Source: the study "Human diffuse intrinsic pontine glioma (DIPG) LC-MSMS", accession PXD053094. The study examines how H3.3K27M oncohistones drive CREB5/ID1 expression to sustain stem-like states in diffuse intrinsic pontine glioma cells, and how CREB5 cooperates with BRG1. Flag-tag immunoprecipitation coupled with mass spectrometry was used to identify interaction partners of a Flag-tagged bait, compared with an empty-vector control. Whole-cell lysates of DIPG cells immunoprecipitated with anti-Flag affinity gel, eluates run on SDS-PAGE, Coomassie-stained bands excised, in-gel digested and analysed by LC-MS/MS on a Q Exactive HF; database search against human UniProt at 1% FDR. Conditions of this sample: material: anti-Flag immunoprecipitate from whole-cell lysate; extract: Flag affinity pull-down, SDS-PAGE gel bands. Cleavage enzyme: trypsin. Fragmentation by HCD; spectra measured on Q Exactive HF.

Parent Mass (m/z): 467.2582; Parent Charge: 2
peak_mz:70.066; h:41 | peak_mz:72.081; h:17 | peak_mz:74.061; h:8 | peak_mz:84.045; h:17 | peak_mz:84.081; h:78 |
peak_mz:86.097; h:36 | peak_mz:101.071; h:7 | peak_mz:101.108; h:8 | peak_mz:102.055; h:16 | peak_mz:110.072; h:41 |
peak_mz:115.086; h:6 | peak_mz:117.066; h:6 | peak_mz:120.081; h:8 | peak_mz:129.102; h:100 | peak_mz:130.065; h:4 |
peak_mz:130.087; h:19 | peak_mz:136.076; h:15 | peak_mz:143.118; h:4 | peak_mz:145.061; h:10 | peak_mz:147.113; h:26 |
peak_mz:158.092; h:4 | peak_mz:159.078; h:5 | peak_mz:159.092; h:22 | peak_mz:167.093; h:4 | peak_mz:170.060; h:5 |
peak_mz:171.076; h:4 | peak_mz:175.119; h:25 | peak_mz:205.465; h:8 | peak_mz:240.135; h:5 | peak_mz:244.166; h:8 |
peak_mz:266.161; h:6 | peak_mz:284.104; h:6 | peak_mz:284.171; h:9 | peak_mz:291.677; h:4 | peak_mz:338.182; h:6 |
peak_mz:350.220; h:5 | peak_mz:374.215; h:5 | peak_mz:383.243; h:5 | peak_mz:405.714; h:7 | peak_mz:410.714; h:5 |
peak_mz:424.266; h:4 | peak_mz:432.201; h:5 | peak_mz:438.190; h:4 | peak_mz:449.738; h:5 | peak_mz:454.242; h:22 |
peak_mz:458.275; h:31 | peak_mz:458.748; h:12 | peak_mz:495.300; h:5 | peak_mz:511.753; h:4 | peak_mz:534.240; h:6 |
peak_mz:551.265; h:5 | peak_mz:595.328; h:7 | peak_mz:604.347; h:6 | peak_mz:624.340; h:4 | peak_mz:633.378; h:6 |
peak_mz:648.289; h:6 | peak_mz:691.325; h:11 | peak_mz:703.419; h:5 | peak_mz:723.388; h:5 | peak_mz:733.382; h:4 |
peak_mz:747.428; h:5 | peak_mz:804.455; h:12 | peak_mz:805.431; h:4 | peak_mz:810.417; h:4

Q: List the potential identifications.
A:
1. WNHLVHK | 0.99

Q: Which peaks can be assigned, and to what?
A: 72.081 [imm V], 84.081 [imm K-NH3], 86.097 [imm L/I], 101.108 [imm K], 110.072 [imm H], 129.102 [y1-H2O+], 130.087 [y1-NH3+], 147.113 [y1+], 159.092 [imm W], 266.161 [y2-H2O+], 284.104 [b2-NH3+], 284.171 [y2+], 350.220 [int. HLV], 374.215 [y6++], 383.243 [y3+], 438.190 [b3+], 458.748 [precursor-NH3++], 534.240 [b4-NH3+], 551.265 [b4+], 633.378 [y5+], 747.428 [y6+]

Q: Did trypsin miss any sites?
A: Zero.

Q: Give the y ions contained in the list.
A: y1, y2, y3, y5 and y6.

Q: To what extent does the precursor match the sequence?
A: +4.0 ppm, based on a calculated m/z of 467.2563.